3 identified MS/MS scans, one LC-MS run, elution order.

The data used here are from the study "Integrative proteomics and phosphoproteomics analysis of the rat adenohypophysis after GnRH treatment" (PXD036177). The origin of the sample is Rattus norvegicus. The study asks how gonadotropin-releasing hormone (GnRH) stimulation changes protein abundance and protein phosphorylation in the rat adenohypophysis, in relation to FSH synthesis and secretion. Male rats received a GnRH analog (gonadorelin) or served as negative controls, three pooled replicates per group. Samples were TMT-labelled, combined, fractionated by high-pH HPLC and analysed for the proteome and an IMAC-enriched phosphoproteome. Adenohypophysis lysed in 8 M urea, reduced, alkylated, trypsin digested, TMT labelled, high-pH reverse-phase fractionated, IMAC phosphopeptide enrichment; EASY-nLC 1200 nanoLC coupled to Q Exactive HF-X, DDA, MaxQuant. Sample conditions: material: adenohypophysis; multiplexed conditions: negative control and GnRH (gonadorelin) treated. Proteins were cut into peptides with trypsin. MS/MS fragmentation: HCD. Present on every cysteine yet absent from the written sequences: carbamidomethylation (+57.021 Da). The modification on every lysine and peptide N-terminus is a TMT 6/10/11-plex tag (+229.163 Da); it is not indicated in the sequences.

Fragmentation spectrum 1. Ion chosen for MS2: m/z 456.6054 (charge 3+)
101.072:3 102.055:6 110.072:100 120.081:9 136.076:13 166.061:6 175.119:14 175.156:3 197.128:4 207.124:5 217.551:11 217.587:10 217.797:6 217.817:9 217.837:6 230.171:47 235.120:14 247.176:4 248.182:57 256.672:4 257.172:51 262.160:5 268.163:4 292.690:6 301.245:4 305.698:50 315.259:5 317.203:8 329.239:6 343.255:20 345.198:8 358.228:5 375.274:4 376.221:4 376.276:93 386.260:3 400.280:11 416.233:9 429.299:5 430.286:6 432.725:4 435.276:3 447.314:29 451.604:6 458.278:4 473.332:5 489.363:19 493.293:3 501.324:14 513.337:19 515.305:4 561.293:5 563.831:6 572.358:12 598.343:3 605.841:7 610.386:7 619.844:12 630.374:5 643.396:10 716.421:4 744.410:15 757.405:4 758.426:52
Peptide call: SLAAADPHK
Assignment confidence: 0.85
Competing matches: none close
PTMs: only the fixed ones | Mass error: -2.2 ppm | Protein: Mitotic deacetylase associated SANT domain protein (Mideas, D4ACA6)
Fragment matches:
- 376.28: y1+
- 513.34: y2+
- 257.17: y2++
- 610.39: y3+
- 305.70: y3++
- 317.20: b1+
- 430.29: b2+
- 501.32: b3+
- 572.36: b4+
- 643.40: b5+
- 758.43: b6+
- 473.33: a3+
- 207.12: int. PH-CO
- 235.12: int. PH
- 110.07: imm H
- 230.17: tag ion

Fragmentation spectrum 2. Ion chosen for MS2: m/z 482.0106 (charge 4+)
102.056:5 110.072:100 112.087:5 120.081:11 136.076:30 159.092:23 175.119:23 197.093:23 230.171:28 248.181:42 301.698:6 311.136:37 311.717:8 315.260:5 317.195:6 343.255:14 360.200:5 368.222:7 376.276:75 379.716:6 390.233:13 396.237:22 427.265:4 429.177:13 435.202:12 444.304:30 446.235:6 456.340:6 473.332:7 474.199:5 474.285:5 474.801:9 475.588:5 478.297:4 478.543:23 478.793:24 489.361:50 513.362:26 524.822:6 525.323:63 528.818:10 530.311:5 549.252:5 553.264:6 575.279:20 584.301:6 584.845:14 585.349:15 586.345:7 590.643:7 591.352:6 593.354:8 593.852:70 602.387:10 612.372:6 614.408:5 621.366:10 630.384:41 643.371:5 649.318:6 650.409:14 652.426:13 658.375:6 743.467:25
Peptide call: RIESLIDRDYMER
Assignment confidence: 0.90
Competing matches: none close
PTMs: only the fixed ones | Mass error: +4.9 ppm
Fragment matches:
- 175.12: y1+
- 435.20: y3+
- 549.25: y8++
- 649.32: y10++
- 528.82: b7++
- 584.30: b12+++
- 102.06: imm E
- 112.09: imm R-NH3
- 136.08: imm Y
- 230.17: tag ion

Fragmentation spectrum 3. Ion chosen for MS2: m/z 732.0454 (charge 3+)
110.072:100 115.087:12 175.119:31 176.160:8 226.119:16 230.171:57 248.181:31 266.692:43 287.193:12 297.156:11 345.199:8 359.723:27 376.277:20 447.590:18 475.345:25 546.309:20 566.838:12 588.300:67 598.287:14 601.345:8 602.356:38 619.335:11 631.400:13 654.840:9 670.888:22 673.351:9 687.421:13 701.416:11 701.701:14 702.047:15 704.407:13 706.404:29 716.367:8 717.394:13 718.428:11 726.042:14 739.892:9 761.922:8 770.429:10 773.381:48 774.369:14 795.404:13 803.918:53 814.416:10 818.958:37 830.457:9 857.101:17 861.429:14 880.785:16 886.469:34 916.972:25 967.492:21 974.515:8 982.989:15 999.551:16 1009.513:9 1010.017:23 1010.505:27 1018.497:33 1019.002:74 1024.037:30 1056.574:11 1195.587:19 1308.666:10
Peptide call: GWDQGLLGMCEGEKR
Assignment confidence: 0.99
Competing matches: none close
PTMs: only the fixed ones | Mass error: +3.1 ppm
Fragment matches:
- 175.12: y1+
- 266.69: y2++
- 718.43: y4+
- 359.72: y4++
- 1195.59: y8+
- 598.29: y8++
- 1308.67: y9+
- 654.84: y9++
- 739.89: y11++
- 803.92: y12++
- 861.43: y13++
- 287.19: b1+
- 588.30: b3+
- 716.37: b4+
- 773.38: b5+
- 886.47: b6+
- 999.55: b7+
- 1056.57: b8+
- 1010.51: b14++
- 701.42: y4-NH3+
- 830.46: y5-NH3+
- 795.40: y12-NH3++
- 726.04: prec-H2O+++
- 230.17: tag ion